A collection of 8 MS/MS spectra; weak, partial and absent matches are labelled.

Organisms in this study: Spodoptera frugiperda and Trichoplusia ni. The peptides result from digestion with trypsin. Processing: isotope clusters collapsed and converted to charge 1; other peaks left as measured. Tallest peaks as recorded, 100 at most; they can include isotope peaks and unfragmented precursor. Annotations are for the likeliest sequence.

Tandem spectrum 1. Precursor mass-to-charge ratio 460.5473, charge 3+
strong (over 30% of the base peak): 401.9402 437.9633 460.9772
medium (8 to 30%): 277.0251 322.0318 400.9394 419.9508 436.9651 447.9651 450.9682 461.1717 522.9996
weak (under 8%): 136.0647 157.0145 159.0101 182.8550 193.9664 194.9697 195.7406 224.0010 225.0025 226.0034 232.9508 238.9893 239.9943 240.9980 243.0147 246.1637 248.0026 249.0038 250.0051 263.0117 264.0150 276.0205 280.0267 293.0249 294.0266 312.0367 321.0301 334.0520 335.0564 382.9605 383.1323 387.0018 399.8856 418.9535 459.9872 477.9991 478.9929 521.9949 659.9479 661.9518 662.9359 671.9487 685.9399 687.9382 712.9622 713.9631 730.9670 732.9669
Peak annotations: no assignments
Plausible peptides: not identified

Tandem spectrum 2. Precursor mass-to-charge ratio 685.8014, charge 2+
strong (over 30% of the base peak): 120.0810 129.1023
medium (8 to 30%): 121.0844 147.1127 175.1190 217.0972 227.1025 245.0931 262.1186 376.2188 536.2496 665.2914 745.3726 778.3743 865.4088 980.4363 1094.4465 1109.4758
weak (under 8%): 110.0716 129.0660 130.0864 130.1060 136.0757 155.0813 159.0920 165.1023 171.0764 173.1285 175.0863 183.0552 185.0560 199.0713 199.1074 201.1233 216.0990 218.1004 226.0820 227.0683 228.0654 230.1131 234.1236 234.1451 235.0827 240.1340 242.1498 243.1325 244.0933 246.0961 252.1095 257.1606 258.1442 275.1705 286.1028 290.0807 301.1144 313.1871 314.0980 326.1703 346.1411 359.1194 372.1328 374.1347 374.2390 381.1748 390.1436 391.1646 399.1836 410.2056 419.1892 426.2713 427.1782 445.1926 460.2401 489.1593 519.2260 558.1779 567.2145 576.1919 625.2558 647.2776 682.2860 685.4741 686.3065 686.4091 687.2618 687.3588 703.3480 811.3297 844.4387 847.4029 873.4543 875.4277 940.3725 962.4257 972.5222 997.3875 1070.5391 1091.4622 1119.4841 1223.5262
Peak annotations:
- 147.1127: y1+
- 275.1705: y2+
- 376.2188: y3+
- 536.2496: y4+
- 665.2914: y5+
- 778.3743: y6+
- 865.4088: y7+
- 980.4363: y8+
- 1109.4758: y9+
- 1223.5262: y10+
- 262.1186: b2+
- 391.1646: b3+
- 129.1023: y1-H2O+
- 130.0864: y1-NH3+
- 257.1606: y2-H2O+
- 258.1442: y2-NH3+
- 519.2260: y4-NH3+
- 647.2776: y5-H2O+
- 381.1748: y6-NH3++
- 847.4029: y7-H2O+
- 962.4257: y8-H2O+
- 1091.4622: y9-H2O+
- 245.0931: b2-NH3+
- 374.1347: b3-NH3+
- 489.1593: b4-NH3+
- 576.1919: b5-NH3+
- 234.1236: a2+
- 173.1285: int(SI-CO)
- 201.1233: int(SI)
- 216.0990: int(NE-CO)
- 226.0820: int(NE-H2O)
- 230.1131: int(TQ)
- 243.1325: int(IE)
- 244.0933: int(NE)
- 290.0807: int(EC[+57.0215])
- 359.1194: int(NED)
- 372.1328: int(C[+57.0215]TQ-H2O)
- 390.1436: int(C[+57.0215]TQ)
- 445.1926: int(EDSI)
- 120.0810: immonium F
- 121.0844: immonium F isotope
- 130.1060: y1-H2O+ isotope
- 246.0961: b2-NH3+ isotope
Plausible peptides:
1. FNEDSIEC[+57.0215]TQK, probability 99%

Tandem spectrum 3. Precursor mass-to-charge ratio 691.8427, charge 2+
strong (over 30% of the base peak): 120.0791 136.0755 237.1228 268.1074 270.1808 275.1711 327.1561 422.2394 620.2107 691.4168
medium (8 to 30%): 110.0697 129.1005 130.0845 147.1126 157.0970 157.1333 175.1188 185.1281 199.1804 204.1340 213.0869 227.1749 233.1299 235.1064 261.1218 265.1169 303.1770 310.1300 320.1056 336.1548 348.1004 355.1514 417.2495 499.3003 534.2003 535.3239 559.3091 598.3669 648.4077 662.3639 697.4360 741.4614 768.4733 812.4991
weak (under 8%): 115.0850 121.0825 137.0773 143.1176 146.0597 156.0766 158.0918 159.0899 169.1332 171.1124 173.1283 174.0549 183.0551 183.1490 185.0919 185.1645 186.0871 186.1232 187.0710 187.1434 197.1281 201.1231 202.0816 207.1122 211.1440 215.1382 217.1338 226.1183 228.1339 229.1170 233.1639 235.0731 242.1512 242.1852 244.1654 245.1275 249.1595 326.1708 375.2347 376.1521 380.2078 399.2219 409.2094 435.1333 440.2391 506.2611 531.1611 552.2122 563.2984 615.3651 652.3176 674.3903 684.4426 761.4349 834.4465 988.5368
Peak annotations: no assignments
Plausible peptides: unassigned

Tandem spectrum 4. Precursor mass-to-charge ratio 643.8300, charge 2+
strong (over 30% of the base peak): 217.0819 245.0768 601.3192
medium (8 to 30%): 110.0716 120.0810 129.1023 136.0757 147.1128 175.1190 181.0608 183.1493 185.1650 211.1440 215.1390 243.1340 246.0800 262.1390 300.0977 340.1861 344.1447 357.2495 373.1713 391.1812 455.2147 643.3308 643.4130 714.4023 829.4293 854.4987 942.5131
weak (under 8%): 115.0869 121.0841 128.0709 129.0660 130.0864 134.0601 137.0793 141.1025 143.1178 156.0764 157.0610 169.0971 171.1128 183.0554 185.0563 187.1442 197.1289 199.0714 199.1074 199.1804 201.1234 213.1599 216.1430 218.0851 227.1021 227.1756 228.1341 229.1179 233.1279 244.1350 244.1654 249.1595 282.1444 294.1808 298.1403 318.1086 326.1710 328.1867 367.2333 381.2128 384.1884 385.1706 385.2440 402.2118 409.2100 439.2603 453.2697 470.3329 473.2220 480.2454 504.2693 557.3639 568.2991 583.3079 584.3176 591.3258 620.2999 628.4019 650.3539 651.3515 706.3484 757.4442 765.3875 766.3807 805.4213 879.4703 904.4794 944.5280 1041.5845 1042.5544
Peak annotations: no assignments
Plausible peptides: no reliable match

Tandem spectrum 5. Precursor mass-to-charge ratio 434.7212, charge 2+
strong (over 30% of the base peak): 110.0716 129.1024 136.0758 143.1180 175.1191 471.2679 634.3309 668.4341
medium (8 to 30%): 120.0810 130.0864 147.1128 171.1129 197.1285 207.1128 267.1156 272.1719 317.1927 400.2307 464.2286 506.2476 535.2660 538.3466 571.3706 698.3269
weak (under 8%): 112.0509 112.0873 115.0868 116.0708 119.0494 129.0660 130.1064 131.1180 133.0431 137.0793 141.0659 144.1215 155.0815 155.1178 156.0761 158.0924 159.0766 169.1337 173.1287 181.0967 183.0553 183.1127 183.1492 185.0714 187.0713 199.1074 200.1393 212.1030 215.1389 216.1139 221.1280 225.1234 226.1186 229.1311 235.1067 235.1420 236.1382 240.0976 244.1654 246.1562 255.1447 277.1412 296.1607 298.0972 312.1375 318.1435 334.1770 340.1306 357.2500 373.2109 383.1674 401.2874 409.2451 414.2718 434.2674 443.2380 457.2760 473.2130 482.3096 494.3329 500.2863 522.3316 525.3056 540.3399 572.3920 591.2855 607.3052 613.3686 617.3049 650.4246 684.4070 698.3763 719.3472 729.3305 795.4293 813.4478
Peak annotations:
- 175.1191: y1+
- 246.1562: y2+
- 317.1927: y3+
- 464.2286: y4+
- 535.2660: y5+
- 698.3269: y6+
- 171.1129: b2+
- 334.1770: b3+
- 158.0924: y1-NH3+
- 229.1311: y2-NH3+
- 400.2307: y4-CH4SO+
- 471.2679: y5-CH4SO+
- 634.3309: y6-CH4SO+
- 143.1180: a2+
- 112.0873: immonium R-NH3
- 136.0758: immonium Y
- 137.0793: immonium Y isotope
- 144.1215: a2+ isotope
Plausible peptides:
1. GIYAM[+15.9949]AAR, probability 85%
2. anything else, probability 15%

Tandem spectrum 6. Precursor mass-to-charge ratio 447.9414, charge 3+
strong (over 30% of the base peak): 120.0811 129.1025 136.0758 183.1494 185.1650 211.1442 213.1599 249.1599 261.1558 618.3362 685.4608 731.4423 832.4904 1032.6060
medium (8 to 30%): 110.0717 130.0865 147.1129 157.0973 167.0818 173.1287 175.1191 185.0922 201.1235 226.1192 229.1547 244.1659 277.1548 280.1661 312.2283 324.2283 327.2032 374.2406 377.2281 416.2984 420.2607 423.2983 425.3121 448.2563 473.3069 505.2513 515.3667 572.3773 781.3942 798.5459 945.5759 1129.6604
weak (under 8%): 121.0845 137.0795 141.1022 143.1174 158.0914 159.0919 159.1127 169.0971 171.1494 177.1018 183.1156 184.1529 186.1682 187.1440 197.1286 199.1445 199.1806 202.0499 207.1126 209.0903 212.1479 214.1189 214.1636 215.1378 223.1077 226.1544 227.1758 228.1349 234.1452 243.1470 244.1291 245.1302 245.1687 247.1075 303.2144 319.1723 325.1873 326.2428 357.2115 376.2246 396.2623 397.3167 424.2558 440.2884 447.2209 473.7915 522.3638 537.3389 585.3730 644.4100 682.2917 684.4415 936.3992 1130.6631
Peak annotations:
- 147.1129: y1+
- 416.2984: y3+
- 515.3667: y4+
- 644.4100: y5+
- 1129.6604: y9+
- 213.1599: b2+
- 129.1025: y1-H2O+
- 130.0865: y1-NH3+
- 185.1650: a2+
- 186.1682: a2+ isotope
- 214.1636: b2+ isotope
- 1130.6631: y9+ isotope
Plausible peptides:
1. LVEDKLEVRLK, probability 55%
2. anything else, probability 45%

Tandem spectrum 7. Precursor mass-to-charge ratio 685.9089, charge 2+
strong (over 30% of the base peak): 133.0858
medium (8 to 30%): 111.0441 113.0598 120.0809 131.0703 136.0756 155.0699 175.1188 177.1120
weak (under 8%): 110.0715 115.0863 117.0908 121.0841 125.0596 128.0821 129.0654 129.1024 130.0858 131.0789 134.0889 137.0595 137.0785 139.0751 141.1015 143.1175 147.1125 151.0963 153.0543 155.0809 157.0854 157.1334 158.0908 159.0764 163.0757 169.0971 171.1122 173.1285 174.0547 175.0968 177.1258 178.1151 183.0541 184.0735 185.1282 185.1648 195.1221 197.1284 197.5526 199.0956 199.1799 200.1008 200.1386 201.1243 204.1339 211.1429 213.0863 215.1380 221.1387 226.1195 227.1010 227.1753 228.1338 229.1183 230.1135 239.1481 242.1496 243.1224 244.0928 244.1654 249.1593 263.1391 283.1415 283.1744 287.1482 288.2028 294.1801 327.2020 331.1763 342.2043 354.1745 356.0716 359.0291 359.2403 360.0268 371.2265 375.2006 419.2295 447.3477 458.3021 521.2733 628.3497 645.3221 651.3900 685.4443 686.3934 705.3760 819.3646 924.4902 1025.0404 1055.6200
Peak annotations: no assignments
Plausible peptides: unidentified

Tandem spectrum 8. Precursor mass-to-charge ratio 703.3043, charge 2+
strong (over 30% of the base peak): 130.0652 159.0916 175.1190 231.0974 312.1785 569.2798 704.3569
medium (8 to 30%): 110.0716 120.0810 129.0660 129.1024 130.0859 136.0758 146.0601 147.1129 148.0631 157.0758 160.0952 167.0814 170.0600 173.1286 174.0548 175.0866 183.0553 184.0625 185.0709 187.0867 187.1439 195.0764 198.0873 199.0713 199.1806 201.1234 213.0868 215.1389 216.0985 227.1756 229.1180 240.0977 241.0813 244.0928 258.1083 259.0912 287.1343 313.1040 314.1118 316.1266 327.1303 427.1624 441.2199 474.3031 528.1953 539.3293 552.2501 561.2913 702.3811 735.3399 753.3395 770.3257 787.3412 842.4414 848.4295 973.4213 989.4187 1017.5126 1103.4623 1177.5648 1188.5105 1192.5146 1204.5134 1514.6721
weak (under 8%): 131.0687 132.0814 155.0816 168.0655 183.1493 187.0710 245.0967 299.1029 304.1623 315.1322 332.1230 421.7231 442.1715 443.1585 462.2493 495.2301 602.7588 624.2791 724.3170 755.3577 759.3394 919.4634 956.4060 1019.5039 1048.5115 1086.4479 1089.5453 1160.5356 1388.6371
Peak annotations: no assignments
Plausible peptides: no peptide assigned